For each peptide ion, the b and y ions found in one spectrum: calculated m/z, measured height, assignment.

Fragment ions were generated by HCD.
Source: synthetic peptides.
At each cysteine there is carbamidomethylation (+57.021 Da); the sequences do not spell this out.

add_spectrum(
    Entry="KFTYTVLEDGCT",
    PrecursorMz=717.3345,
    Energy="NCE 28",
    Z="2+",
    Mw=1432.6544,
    ions={120.07: (55.0, "y1"), 276.17: (16.0, "b2"), 280.10: (100.0, "y2"), 337.12: (3.0, "y3"), 377.22: (20.0, "b3"), 427.24: (3.0, "b7^2+"), 452.14: (62.0, "y4"), 491.77: (3.0, "b8^2+"), 540.28: (30.0, "b4"), 549.28: (3.0, "b9^2+"), 577.79: (8.0, "b10^2+"), 581.19: (70.0, "y5"), 641.33: (25.0, "b5"), 694.27: (64.0, "y6"), 740.40: (83.0, "b6"), 793.34: (7.0, "y7"), 853.48: (70.0, "b7"), 894.39: (6.0, "y8"), 982.52: (65.0, "b8"), 1097.55: (10.0, "b9"), 1154.57: (46.0, "b10"), 1314.60: (6.0, "b11")}
)

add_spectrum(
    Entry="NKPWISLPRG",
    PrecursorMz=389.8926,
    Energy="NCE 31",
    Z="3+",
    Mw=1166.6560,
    ions={165.10: (2.0, "y3^2+"), 243.15: (7.0, "b2"), 263.64: (2.0, "b4^2+"), 329.19: (59.0, "y3"), 442.28: (16.0, "y4"), 526.28: (22.0, "b4"), 529.31: (100.0, "y5"), 639.36: (3.0, "b5"), 642.39: (5.0, "y6"), 726.39: (2.0, "b6"), 828.47: (2.0, "y7")}
)

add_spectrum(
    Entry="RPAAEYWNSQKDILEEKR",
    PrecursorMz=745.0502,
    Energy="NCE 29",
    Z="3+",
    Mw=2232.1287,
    ions={175.12: (66.7, "y1"), 303.21: (44.4, "y2"), 432.26: (11.1, "y3"), 515.80: (22.2, "y8^2+"), 525.28: (22.2, "b5"), 561.30: (22.2, "y4"), 674.38: (44.4, "y5"), 688.34: (55.6, "b6"), 723.84: (44.4, "b12^2+"), 787.47: (44.4, "y6"), 874.42: (33.3, "b7"), 902.49: (100.0, "y7"), 965.97: (22.2, "b16^2+"), 988.46: (33.3, "b8"), 1030.59: (44.4, "y8"), 1039.02: (11.1, "y17^2+"), 1075.50: (22.2, "b9"), 1203.55: (22.2, "b10"), 1245.68: (11.1, "y10")}
)

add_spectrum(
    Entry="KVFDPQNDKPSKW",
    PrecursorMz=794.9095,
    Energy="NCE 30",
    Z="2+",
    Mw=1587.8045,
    ions={205.10: (2.0, "y1"), 228.17: (13.0, "b2"), 333.19: (13.0, "y2"), 375.24: (11.0, "b3"), 420.22: (5.0, "y3"), 490.27: (100.0, "b4"), 517.28: (34.0, "y4"), 550.28: (22.0, "y9^2+"), 585.30: (2.0, "b10^2+"), 607.79: (2.0, "y10^2+"), 628.82: (2.0, "b11^2+"), 645.37: (22.0, "y5"), 681.33: (13.0, "y11^2+"), 692.86: (39.0, "b12^2+"), 715.38: (3.0, "b6"), 730.86: (4.0, "y12^2+"), 760.40: (4.0, "y6"), 829.42: (2.0, "b7"), 874.44: (5.0, "y7"), 944.45: (12.0, "b8"), 1002.50: (2.0, "y8"), 1072.54: (15.0, "b9"), 1099.55: (66.0, "y9"), 1214.58: (8.0, "y10"), 1256.63: (3.0, "b11"), 1361.65: (11.0, "y11"), 1460.72: (3.0, "y12")}
)

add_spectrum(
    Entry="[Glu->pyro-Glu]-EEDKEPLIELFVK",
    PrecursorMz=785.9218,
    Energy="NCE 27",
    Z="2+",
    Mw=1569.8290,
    ions={147.11: (23.0, "y1"), 241.08: (1.0, "b2"), 246.18: (25.0, "y2"), 356.11: (2.0, "b3"), 393.25: (16.0, "y3"), 468.74: (3.0, "b8^2+"), 479.80: (2.0, "y8^2+"), 484.20: (21.0, "b4"), 506.33: (16.0, "y4"), 533.26: (10.0, "b9^2+"), 589.80: (8.0, "b10^2+"), 608.37: (16.0, "y10^2+"), 613.25: (97.0, "b5"), 635.38: (21.0, "y5"), 663.33: (3.0, "b11^2+"), 665.88: (10.0, "y11^2+"), 710.30: (2.0, "b6"), 748.46: (9.0, "y6"), 823.38: (7.0, "b7"), 861.54: (4.0, "y7"), 936.47: (11.0, "b8"), 958.60: (100.0, "y8"), 1065.51: (13.0, "b9"), 1087.64: (19.0, "y9"), 1178.59: (10.0, "b10"), 1325.66: (8.0, "b11"), 1424.73: (6.0, "b12")}
)

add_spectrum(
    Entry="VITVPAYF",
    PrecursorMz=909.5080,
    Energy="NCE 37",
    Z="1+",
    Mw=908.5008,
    ions={166.09: (11.1, "y1"), 213.16: (100.0, "b2"), 314.21: (66.7, "b3"), 329.15: (98.1, "y2"), 400.19: (3.7, "y3"), 497.24: (29.6, "y4"), 596.31: (1.9, "y5")}
)

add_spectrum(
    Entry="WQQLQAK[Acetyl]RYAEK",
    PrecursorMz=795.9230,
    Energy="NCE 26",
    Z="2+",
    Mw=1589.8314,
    ions={147.11: (29.0, "y1"), 276.16: (29.0, "y2"), 315.15: (79.0, "b2"), 347.19: (19.0, "y3"), 443.20: (34.0, "b3"), 510.26: (14.0, "y4"), 556.29: (21.0, "b4"), 638.85: (77.0, "y10^2+"), 658.35: (14.0, "b10^2+"), 666.36: (31.0, "y5"), 684.35: (5.0, "b5"), 702.88: (64.0, "y11^2+"), 722.87: (51.0, "b11^2+"), 836.46: (25.0, "y6"), 907.50: (49.0, "y7"), 1035.56: (66.0, "y8"), 1081.59: (6.0, "b8"), 1148.64: (74.0, "y9"), 1244.65: (15.0, "b9"), 1276.70: (100.0, "y10"), 1315.69: (40.0, "b10"), 1444.73: (30.0, "b11")}
)

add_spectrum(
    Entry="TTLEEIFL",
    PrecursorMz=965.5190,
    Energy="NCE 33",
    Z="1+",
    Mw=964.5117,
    ions={203.10: (27.0, "b2"), 279.17: (29.0, "y2"), 316.19: (19.0, "b3"), 445.23: (71.0, "b4"), 574.27: (100.0, "b5"), 687.36: (23.0, "b6")}
)

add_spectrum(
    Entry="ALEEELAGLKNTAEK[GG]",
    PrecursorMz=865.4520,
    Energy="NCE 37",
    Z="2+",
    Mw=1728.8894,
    ions={185.13: (100.0, "b2"), 261.16: (91.0, "y1"), 314.17: (54.0, "b3"), 390.20: (22.0, "y2"), 443.21: (39.0, "b4"), 461.24: (20.0, "y3"), 562.28: (26.0, "y4"), 572.26: (31.0, "b5"), 685.34: (17.0, "b6"), 804.42: (22.0, "y6"), 917.51: (17.0, "y7"), 974.53: (36.0, "y8"), 1045.56: (41.0, "y9")}
)

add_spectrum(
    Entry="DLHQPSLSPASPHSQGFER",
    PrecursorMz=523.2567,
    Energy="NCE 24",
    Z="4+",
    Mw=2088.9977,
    ions={175.12: (1.0, "y1"), 339.66: (5.0, "b6^2+"), 366.18: (2.0, "b3"), 396.21: (3.0, "b7^2+"), 404.86: (42.0, "y11^3+"), 430.70: (6.0, "y7^2+"), 433.87: (15.0, "y12^3+"), 439.72: (13.0, "b8^2+"), 479.23: (9.0, "y8^2+"), 494.24: (10.0, "b4"), 508.25: (1.0, "y4"), 522.75: (9.0, "y9^2+"), 558.27: (9.0, "y10^2+"), 606.79: (100.0, "y11^2+"), 621.30: (1.0, "y17^3+"), 636.31: (1.0, "y5"), 650.31: (32.0, "y12^2+"), 678.32: (8.0, "b6"), 706.85: (6.0, "y13^2+"), 723.34: (3.0, "y6"), 791.40: (10.0, "b7"), 878.44: (6.0, "b8"), 957.45: (4.0, "y8"), 958.45: (2.0, "b18^2+"), 1044.49: (1.0, "y9")}
)

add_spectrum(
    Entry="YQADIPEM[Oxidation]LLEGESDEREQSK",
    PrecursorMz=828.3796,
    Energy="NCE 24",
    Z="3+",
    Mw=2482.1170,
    ions={147.11: (3.3, "y1"), 234.14: (1.1, "y2"), 292.13: (40.2, "b2"), 363.17: (9.8, "b3"), 478.19: (9.8, "b4"), 582.76: (1.1, "y10^2+"), 591.28: (10.9, "b5"), 647.28: (1.1, "y11^2+"), 776.39: (2.2, "y6"), 817.37: (5.4, "b7"), 833.88: (2.2, "y14^2+"), 898.40: (1.1, "y15^2+"), 946.93: (100.0, "y16^2+"), 978.45: (1.1, "y8"), 1003.47: (16.3, "y17^2+"), 1060.99: (27.2, "y18^2+"), 1061.47: (26.1, "b18^2+"), 1096.50: (100.0, "y19^2+"), 1164.51: (2.2, "y10"), 1293.56: (2.2, "y11")}
)

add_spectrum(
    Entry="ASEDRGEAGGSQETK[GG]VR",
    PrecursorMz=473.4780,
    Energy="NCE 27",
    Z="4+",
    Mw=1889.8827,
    ions={159.08: (34.0, "b2"), 175.12: (19.0, "y1"), 258.67: (2.0, "y3^2+"), 274.19: (32.0, "y2"), 309.19: (14.0, "y4^2+"), 373.16: (5.0, "b7^2+"), 373.71: (4.0, "y5^2+"), 382.87: (3.0, "y10^3+"), 408.68: (1.0, "b8^2+"), 437.19: (2.0, "b9^2+"), 437.74: (7.0, "y6^2+"), 465.70: (5.0, "b10^2+"), 481.26: (11.0, "y7^2+"), 509.22: (12.0, "b11^2+"), 509.77: (5.0, "y8^2+"), 516.33: (45.0, "y3"), 535.26: (11.0, "y14^3+"), 538.28: (12.0, "y9^2+"), 559.25: (7.0, "b5"), 572.93: (15.0, "b16^3+"), 573.80: (11.0, "y10^2+"), 578.28: (39.0, "y15^3+"), 607.29: (45.0, "y16^3+"), 617.37: (100.0, "y4"), 637.77: (3.0, "b13^2+"), 745.31: (22.0, "b7"), 746.42: (89.0, "y5"), 816.35: (7.0, "b8"), 873.37: (3.0, "b9"), 874.47: (16.0, "y6"), 930.39: (11.0, "b10"), 961.51: (2.0, "y7"), 1017.42: (4.0, "b11")}
)